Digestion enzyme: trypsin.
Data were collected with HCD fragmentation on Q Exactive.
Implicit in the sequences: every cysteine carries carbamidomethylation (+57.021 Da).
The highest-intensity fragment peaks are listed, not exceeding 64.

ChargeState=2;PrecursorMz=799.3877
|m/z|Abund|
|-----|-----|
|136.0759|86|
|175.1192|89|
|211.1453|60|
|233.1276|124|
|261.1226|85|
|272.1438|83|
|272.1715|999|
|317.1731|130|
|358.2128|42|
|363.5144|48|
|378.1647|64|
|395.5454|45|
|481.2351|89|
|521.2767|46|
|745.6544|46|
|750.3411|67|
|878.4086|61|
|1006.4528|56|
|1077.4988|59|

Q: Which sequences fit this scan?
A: YPIFAQQAYEDPR
Conf.: 99%

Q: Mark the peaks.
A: y1 +R at 175.1192, y2 +P at 272.1715, y6 at 750.3411, y7 +Q at 878.4086, y8 +Q at 1006.4528, y9 +A at 1077.4988, b2 +YP at 261.1226, b4 +IF at 521.2767, a2 at 233.1276, PI internal at 211.1453, PIF internal at 358.2128, imm Y at 136.0759

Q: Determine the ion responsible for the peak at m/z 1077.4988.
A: The peak at m/z 1077.4988 belongs to y9, i.e. the last 9 residues (AQQAYEDPR), charge 1+.

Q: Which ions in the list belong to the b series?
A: b2 and b4.